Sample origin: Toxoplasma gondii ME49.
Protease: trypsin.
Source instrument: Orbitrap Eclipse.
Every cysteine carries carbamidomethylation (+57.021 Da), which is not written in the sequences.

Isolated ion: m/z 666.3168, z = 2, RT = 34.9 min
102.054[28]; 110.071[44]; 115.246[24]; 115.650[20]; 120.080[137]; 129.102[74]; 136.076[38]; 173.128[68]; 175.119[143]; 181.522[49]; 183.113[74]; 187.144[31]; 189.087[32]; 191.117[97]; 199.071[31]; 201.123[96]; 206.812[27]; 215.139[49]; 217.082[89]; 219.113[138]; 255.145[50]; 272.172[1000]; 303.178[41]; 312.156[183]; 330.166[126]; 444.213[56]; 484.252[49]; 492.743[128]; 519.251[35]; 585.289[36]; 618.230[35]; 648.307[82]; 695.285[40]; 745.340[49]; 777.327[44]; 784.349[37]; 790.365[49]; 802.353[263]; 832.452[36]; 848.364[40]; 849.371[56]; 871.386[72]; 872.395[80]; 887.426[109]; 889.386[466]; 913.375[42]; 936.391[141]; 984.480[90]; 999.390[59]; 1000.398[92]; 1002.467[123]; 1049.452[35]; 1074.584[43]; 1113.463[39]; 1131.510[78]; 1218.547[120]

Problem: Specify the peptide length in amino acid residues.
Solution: The peptide has 13 residues.

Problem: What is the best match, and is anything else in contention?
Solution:
1. EAFPPAAEGEASR (99%)

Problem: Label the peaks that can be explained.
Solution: 102.054 = a1 | 120.080 = immonium F | 175.119 = y1 | 444.213 = y9^2 | 492.743 = y10^2 | 519.251 = y5 | 648.307 = y6 | 790.365 = y8 | 887.426 = y9 | 984.480 = y10